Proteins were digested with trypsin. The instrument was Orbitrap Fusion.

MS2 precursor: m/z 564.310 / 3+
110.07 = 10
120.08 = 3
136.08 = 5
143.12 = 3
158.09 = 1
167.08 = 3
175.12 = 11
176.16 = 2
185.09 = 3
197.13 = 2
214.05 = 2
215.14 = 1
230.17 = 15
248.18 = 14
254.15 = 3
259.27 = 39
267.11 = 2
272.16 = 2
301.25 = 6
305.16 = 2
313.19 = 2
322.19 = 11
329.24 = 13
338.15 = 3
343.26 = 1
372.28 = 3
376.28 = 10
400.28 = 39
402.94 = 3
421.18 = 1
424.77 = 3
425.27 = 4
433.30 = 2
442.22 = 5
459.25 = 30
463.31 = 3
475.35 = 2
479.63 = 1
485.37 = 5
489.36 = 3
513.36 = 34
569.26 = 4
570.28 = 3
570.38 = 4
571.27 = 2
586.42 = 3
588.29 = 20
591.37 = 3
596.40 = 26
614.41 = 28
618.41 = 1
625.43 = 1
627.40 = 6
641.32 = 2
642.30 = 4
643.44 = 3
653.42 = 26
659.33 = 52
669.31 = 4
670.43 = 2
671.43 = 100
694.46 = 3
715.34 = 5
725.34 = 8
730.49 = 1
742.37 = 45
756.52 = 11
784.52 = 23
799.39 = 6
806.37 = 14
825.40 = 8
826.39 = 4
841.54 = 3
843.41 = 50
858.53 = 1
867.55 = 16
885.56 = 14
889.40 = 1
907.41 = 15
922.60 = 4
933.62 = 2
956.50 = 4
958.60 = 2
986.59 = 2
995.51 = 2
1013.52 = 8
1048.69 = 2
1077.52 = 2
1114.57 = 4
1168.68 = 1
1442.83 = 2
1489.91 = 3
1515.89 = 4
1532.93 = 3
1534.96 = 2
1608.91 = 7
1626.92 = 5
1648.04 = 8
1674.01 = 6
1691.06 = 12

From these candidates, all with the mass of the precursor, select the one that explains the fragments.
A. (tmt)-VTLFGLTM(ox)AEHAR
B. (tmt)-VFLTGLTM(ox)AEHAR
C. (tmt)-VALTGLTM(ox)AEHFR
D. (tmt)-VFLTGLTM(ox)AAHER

(C)
Matched b and y ions: 2 for A, 2 for B, 15 for C and 2 for D.

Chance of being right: 99%
Fragment annotation: {"175.12": "y1", "322.19": "y2", "459.25": "y3", "588.29": "y4", "659.33": "y5", "806.37": "y6", "907.41": "y7", "1077.52": "y9", "329.24": "b1", "400.28": "b2", "513.36": "b3", "614.41": "b4", "671.43": "b5", "784.52": "b6", "885.56": "b7", "158.09": "y1-NH3", "305.16": "y2-NH3", "442.22": "y3-NH3", "570.28": "y4-H2O", "571.27": "y4-NH3", "641.32": "y5-H2O", "642.30": "y5-NH3", "742.37": "y6-CH4SO", "843.41": "y7-CH4SO", "889.40": "y7-H2O", "956.50": "y8-CH4SO", "1013.52": "y9-CH4SO", "1114.57": "y10-CH4SO", "596.40": "b4-H2O", "653.42": "b5-H2O", "867.55": "b7-H2O", "1168.68": "b10-CH4SO", "301.25": "a1", "372.28": "a2", "485.37": "a3", "586.42": "a4", "643.44": "a5", "756.52": "a6", "197.13": "int. LT-H2O", "215.14": "int. LT", "254.15": "int. LTG-H2O", "267.11": "int. EH", "272.16": "int. LTG", "338.15": "int. AEH", "110.07": "immonium H", "120.08": "immonium F", "230.17": "whole tag"}